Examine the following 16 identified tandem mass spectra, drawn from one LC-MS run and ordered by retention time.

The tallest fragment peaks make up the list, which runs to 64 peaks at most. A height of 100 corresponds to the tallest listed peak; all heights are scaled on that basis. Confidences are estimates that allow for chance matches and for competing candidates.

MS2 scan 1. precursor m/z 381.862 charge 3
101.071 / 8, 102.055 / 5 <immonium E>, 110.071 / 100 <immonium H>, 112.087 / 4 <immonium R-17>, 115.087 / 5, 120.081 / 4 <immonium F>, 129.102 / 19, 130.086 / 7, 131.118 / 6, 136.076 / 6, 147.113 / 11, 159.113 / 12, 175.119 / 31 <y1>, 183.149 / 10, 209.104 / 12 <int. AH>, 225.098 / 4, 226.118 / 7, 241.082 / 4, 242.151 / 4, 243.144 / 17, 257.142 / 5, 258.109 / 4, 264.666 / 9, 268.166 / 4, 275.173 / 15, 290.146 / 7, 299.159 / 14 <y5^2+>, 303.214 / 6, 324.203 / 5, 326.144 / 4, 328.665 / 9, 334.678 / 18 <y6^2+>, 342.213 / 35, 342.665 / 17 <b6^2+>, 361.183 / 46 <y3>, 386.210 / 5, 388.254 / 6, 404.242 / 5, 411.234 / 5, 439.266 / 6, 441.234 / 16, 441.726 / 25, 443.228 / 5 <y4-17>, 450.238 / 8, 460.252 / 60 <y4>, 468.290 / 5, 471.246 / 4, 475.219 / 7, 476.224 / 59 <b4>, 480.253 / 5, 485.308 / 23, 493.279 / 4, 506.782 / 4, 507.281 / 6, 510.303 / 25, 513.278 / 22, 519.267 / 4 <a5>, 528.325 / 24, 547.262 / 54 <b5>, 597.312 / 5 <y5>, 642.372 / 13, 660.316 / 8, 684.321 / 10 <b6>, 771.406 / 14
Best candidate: RGFDAHVGER
Confidence in the match: 99%
Looks chimeric with: NKVPALQENPQKR (4+, m/z 381.22): b2 243.144, y2 303.214, b3 342.213, b4 439.266, b5 510.303, y4 528.325, y5 642.372, y6 771.406

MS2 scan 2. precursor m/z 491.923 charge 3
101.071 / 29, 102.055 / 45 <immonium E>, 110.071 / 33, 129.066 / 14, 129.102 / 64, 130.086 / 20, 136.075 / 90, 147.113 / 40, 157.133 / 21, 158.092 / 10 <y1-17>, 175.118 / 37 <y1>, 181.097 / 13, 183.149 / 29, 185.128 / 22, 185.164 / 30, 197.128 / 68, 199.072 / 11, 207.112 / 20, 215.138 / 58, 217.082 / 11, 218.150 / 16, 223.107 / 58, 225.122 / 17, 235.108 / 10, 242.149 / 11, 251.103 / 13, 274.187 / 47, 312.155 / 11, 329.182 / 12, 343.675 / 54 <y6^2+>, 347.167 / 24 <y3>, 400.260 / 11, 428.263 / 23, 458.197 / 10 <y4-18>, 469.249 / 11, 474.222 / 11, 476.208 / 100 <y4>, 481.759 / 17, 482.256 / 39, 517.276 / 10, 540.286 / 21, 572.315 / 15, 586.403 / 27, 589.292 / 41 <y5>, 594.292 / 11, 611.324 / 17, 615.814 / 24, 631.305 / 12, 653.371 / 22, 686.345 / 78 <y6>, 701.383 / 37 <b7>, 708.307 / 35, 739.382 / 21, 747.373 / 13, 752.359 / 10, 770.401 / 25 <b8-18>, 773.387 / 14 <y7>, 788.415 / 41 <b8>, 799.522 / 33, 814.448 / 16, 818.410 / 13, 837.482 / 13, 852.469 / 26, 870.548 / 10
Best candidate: KVIGSSESPIEGDR
Confidence in the match: 90%

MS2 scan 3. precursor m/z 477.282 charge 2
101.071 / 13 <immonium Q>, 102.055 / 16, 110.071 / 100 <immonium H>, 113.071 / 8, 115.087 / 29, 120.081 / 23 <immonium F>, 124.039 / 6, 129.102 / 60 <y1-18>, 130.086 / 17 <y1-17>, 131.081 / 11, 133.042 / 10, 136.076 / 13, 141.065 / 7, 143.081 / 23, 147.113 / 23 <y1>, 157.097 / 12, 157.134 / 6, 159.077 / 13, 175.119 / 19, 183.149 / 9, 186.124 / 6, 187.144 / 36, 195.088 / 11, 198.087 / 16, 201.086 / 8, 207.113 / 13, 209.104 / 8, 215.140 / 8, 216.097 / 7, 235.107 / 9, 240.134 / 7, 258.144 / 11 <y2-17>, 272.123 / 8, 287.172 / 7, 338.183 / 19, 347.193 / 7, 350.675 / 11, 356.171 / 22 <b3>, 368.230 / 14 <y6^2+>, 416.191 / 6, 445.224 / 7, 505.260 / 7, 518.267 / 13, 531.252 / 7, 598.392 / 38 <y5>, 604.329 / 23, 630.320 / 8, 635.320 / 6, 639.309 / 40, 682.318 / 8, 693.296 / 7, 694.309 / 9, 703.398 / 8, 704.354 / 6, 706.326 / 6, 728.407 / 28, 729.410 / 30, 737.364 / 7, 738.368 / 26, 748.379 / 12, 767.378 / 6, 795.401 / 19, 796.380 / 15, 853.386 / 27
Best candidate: FAHPLLQK
Confidence in the match: 90%

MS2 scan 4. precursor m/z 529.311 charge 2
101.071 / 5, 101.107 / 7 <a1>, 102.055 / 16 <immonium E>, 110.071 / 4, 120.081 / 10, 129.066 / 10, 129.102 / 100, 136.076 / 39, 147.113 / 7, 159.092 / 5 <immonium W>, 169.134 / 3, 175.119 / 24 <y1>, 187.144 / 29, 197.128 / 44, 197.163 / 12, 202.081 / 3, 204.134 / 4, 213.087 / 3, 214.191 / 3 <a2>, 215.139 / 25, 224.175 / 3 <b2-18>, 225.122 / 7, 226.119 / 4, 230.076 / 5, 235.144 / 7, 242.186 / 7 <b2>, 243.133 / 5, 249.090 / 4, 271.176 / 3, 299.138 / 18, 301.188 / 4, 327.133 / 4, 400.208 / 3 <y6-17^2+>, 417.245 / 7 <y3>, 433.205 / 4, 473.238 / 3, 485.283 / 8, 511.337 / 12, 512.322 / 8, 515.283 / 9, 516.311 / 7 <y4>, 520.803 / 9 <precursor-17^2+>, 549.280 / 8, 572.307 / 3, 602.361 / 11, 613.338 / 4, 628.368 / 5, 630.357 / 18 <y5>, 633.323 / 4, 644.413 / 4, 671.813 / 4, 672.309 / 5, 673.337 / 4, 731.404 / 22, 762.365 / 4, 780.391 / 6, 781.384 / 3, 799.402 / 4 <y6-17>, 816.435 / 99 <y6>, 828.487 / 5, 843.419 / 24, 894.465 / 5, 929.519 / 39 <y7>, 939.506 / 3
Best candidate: KIWNVIER
Confidence in the match: 99%
Looks chimeric with: TIGDVVGDGPK (2+, m/z 529.28): y1 147.113, b2 215.139, y3 301.188, y5 473.238, y6 572.307, y9 843.419

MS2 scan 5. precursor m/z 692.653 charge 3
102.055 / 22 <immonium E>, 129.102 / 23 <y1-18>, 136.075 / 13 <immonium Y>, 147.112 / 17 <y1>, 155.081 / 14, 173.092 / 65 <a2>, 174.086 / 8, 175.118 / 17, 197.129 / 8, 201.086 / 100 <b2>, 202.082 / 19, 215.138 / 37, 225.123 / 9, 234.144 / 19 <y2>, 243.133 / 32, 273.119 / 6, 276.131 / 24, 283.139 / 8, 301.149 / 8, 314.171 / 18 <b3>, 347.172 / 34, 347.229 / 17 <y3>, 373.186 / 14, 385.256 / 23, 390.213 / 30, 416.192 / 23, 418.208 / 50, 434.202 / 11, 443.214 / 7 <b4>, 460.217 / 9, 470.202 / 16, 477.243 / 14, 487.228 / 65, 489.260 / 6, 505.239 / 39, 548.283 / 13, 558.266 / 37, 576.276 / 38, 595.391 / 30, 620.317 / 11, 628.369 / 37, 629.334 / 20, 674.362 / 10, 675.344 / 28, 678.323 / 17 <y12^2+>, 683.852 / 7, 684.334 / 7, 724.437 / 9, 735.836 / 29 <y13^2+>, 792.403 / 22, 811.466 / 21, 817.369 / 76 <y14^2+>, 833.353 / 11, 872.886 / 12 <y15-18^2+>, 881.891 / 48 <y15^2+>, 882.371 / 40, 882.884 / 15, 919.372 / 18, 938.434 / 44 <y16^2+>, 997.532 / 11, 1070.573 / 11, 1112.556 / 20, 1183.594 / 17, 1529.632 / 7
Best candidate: AELEYDTEATDRGYDLSK
Confidence in the match: 99%
Looks chimeric with: NSADDASEPIPLR (2+, m/z 692.84): y1 175.118, b2 202.082, b3 273.119, y3 385.256, y5 595.391, y6 724.437, y7 811.466, y9 997.532, y10 1112.556, y11 1183.594

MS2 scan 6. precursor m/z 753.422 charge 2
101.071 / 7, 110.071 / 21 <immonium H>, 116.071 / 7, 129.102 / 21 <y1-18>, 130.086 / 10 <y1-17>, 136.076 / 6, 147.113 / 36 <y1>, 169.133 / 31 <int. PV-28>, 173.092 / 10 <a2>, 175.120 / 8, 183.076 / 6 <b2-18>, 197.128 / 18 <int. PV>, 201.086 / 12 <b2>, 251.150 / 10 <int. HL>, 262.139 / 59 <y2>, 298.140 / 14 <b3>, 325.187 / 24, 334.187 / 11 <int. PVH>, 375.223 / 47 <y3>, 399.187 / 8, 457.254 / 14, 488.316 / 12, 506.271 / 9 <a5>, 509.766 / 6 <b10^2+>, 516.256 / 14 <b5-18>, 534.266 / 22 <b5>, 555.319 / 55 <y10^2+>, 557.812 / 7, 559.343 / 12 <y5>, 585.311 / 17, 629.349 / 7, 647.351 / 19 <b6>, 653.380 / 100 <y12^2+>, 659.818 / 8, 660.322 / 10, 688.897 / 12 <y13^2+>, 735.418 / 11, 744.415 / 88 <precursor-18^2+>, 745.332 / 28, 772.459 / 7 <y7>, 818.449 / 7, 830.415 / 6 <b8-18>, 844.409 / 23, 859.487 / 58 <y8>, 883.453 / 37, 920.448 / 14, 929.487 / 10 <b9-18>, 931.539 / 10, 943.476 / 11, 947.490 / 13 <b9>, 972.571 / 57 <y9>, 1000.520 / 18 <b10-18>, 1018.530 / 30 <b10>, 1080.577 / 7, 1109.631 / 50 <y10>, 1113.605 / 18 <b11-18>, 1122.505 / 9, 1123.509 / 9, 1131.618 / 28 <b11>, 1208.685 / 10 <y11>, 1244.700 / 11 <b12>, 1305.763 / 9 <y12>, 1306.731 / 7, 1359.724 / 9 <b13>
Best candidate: EAPVHLSNVAIIDK
Confidence in the match: 99%

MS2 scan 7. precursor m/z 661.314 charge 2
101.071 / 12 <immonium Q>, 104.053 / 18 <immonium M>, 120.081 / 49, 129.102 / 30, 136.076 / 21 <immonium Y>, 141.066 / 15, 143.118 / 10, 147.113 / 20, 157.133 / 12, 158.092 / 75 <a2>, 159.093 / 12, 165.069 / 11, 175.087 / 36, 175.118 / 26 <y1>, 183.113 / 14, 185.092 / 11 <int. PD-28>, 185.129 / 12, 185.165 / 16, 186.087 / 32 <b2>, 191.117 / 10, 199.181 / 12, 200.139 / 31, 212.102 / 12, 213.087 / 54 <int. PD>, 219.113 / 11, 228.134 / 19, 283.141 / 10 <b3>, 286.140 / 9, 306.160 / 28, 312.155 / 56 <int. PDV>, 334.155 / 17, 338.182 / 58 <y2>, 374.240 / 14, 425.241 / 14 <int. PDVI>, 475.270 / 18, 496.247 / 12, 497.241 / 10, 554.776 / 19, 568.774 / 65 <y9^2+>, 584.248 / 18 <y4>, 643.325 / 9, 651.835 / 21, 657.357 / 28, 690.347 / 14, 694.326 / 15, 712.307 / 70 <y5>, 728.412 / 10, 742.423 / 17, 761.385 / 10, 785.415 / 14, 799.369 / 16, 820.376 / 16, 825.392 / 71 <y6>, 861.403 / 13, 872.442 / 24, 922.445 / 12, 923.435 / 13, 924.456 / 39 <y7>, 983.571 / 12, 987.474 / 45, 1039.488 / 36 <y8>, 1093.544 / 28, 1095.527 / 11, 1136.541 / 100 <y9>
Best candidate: NAPDVIQMDYR
Confidence in the match: 99%

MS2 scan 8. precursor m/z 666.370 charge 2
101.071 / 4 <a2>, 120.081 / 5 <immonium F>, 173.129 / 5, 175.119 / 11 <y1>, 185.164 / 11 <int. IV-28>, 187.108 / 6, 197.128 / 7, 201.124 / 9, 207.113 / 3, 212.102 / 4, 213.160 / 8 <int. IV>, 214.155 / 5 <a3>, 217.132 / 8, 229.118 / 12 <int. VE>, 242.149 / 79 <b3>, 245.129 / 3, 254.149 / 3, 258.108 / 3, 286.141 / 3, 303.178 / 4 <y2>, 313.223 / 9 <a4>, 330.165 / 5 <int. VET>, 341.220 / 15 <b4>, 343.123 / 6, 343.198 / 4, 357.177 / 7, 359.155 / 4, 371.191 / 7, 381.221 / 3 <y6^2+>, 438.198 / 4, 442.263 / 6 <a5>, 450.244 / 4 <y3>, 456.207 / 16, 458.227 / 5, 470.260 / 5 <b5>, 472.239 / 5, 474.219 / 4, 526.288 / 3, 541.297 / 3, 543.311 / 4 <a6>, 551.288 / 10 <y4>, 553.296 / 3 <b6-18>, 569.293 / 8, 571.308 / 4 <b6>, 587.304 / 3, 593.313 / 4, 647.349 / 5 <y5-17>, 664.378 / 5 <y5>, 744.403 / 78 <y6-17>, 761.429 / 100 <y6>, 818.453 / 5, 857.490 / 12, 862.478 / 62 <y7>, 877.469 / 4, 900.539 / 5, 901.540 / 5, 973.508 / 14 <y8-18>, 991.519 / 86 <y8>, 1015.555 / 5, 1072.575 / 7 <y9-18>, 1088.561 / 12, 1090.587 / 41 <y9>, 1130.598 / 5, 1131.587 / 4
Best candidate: GAIVETPLTFQR
Confidence in the match: 99%
Looks chimeric with: LSDGTLPPEVFR (2+, m/z 665.85): b2 201.124, b5 474.219, b6 587.304, y7 857.490, y9 1015.555

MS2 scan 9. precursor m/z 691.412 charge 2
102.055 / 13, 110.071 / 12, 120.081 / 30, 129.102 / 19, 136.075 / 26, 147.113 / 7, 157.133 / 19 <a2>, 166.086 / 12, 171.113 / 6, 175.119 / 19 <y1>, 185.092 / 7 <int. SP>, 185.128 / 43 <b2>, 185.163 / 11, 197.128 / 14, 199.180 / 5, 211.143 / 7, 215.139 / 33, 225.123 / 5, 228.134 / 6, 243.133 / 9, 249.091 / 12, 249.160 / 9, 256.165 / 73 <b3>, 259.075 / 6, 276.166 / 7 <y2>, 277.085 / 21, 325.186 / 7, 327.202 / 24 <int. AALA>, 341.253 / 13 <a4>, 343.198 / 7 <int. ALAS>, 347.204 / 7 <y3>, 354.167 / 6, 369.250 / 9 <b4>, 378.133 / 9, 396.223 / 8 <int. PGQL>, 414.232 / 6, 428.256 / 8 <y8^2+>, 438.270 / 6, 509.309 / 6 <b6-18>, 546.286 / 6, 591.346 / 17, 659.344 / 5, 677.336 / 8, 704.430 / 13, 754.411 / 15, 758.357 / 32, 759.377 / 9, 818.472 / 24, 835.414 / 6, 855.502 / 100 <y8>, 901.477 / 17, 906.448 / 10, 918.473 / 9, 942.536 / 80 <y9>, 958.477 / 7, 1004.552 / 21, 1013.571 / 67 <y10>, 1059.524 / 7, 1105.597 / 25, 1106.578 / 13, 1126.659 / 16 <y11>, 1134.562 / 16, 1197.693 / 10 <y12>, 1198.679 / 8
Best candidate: IAALASPGQLLATR
Confidence in the match: 99%

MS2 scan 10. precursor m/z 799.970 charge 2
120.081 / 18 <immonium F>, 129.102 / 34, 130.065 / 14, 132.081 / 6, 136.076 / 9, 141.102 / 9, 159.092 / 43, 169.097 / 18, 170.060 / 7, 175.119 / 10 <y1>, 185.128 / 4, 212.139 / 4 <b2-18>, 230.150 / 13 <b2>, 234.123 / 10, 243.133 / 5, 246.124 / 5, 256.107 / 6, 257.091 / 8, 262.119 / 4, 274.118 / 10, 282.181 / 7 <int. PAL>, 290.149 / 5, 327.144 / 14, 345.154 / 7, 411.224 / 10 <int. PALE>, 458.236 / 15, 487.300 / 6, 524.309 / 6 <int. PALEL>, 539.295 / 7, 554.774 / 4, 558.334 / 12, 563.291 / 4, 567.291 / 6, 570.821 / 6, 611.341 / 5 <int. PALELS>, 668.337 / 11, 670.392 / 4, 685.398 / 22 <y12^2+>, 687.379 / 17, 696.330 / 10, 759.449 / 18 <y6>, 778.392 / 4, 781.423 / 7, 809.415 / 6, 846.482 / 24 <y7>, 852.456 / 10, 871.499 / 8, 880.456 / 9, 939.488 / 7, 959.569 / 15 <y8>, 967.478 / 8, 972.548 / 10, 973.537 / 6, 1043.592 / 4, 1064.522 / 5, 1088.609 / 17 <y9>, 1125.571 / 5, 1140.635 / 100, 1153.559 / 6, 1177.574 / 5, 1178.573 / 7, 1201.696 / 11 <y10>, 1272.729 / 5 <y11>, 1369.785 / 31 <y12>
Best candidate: TKPALELSPFQLVR
Confidence in the match: 99%

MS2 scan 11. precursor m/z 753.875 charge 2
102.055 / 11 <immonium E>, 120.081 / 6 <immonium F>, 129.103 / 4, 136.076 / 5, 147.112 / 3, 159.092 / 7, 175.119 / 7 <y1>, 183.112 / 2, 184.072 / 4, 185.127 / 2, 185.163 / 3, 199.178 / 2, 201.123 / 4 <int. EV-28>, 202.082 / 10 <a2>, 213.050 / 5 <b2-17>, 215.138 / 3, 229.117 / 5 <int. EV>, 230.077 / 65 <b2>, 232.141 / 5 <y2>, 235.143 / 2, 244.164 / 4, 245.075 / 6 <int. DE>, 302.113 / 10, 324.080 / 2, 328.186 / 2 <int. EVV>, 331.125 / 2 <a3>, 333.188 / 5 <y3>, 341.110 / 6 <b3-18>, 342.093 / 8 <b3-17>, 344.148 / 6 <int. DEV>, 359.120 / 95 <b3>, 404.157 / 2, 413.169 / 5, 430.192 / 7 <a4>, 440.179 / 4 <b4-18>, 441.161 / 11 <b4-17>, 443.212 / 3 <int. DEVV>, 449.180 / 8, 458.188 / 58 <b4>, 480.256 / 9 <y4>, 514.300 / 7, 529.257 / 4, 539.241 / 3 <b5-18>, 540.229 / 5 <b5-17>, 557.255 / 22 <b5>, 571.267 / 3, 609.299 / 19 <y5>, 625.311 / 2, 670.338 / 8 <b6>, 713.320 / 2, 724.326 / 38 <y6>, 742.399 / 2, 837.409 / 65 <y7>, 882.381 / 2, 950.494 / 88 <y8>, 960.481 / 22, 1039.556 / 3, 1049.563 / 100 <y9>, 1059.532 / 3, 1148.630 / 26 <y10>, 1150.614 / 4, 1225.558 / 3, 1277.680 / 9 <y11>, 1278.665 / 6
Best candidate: NDEVVIIDEFTGR
Confidence in the match: 99%

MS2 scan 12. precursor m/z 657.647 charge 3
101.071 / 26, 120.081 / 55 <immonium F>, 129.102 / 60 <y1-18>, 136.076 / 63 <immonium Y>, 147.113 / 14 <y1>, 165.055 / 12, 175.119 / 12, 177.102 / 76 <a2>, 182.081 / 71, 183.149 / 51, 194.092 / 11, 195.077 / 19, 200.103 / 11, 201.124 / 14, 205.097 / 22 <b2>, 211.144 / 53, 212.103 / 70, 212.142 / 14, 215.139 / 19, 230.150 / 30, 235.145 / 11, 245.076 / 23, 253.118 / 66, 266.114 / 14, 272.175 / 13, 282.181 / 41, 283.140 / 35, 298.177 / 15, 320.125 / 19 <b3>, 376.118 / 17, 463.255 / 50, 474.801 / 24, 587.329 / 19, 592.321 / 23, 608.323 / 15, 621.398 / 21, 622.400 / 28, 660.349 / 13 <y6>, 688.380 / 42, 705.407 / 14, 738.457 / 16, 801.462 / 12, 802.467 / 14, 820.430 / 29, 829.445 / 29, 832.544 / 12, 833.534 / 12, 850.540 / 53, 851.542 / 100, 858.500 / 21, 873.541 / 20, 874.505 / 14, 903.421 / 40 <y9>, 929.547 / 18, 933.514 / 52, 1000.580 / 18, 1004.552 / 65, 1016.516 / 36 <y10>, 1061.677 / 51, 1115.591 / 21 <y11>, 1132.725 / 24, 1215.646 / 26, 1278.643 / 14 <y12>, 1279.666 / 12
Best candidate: GFDEMIYVLGADHGGYVK
Confidence in the match: 90%

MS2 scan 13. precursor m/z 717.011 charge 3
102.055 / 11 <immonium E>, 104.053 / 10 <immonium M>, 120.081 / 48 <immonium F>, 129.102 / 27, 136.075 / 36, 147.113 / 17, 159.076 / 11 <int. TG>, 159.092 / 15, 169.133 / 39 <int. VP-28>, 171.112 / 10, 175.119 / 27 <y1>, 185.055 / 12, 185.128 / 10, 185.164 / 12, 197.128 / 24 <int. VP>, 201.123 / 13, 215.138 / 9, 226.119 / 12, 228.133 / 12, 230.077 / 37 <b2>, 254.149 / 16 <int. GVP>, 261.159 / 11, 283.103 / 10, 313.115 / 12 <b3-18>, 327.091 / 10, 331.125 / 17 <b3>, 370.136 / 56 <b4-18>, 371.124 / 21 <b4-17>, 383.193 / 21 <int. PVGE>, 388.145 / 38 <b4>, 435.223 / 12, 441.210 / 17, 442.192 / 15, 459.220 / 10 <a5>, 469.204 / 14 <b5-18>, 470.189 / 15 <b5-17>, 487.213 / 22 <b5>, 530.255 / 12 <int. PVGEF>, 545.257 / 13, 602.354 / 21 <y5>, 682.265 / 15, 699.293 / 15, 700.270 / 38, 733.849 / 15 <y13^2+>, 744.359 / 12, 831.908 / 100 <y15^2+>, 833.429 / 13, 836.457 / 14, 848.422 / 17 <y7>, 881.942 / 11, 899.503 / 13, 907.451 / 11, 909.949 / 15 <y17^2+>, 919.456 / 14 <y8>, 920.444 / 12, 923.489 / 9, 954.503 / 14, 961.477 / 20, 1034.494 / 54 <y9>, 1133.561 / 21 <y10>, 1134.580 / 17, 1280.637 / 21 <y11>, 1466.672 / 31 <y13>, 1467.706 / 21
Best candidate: DNTGVPVGEFVDAMDAEVKR
Confidence in the match: 99%

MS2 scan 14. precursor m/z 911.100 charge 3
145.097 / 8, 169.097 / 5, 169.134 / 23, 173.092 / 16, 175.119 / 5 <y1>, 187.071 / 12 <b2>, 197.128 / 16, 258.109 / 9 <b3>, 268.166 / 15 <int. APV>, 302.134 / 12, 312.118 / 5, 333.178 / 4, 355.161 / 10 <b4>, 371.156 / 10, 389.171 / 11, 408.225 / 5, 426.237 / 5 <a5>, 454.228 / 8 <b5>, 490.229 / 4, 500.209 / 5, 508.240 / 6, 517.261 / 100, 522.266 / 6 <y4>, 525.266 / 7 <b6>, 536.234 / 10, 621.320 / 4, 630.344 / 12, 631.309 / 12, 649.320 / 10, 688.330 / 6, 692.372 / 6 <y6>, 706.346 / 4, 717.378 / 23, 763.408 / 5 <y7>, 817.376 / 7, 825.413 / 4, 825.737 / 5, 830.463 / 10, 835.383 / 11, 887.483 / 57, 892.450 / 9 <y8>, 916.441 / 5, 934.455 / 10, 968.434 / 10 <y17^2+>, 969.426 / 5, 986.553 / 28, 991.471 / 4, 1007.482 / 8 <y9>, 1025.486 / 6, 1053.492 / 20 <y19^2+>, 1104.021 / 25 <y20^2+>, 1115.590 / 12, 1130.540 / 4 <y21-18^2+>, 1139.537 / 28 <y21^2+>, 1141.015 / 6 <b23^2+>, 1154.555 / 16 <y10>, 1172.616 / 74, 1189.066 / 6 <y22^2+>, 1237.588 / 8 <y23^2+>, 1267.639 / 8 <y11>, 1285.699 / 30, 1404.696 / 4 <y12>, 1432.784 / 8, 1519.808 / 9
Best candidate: ADAPVATGINAADC(+57.02)HLFDEAGIAFER
Confidence in the match: 99%
Looks chimeric with: TAESFLGEVGLSIPSGEK (2+, m/z 910.97): b2 173.092, b3 302.134, y3 333.178, y5 517.261, b5 536.234, y6 630.344, b6 649.320, y7 717.378, y8 830.463, b8 835.383, y9 887.483, b9 934.455, y10 986.553, b10 991.471, y11 1115.590, y12 1172.616, y13 1285.699, y15 1519.808

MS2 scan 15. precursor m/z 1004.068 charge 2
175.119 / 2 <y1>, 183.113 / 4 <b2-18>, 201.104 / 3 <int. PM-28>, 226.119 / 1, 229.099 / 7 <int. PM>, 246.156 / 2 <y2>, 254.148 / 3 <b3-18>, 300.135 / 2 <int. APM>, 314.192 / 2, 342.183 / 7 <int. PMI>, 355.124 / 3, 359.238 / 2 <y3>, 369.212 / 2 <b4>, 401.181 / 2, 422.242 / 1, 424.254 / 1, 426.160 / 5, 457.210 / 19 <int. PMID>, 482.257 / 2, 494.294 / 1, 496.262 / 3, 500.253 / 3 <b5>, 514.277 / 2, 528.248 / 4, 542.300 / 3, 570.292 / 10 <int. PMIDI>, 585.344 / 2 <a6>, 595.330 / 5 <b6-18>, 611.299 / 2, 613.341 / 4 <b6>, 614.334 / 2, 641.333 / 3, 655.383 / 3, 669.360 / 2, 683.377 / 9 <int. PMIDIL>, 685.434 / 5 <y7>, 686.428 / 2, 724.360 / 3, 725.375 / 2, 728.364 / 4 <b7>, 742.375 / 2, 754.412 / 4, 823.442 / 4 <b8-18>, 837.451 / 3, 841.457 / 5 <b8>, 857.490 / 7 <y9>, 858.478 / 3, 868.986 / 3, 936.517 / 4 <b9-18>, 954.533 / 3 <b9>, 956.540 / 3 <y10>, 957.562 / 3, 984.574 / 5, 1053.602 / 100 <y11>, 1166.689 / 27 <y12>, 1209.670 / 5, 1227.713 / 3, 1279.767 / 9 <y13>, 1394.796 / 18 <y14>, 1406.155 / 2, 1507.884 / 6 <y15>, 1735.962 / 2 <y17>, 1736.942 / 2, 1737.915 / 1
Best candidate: VTAPMIDILPVGDAAAIIAR
Confidence in the match: 99%

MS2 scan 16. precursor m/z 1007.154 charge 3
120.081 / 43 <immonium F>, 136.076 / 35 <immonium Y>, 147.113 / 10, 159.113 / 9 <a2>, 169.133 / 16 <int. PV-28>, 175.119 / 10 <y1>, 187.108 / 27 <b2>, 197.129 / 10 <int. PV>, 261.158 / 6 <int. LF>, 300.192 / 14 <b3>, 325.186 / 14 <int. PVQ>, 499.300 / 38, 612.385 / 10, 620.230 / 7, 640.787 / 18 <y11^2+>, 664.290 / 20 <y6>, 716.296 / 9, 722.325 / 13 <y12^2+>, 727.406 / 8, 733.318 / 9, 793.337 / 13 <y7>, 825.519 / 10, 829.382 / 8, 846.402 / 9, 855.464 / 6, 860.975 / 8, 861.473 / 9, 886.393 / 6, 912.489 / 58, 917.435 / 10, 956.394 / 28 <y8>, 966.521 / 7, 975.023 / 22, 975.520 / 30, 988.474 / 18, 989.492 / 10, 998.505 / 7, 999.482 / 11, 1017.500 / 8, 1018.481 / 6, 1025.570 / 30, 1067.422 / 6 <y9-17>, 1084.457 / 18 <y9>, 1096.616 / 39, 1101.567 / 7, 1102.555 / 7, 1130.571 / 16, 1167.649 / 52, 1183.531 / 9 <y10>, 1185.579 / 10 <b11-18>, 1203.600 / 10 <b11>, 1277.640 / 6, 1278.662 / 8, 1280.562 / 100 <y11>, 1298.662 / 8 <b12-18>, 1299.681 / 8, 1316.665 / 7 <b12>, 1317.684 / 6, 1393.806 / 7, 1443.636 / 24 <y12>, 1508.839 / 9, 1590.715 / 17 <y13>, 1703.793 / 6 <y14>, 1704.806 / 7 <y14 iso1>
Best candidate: SVLPVFEETNSILFYPVQYEGEESSR
Confidence in the match: 99%
Looks chimeric with: AGNDFDLLAALGQDLPGAVR (2+, m/z 1007.03): y5 499.300, y6 612.385, b6 620.230, y7 727.406, b7 733.318, b8 846.402, y8 855.464, y9 912.489, b9 917.435, b10 988.474, y10 1025.570, y11 1096.616, y12 1167.649, y15 1508.839

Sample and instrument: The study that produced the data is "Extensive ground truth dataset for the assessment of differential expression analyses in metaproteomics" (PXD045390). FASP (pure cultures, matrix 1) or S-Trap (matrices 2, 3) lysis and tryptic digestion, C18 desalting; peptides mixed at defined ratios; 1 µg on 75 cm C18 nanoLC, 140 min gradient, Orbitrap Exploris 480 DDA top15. Digestion protease: trypsin. Fragmentation was carried out by HCD, with Orbitrap Exploris 480 as the instrument.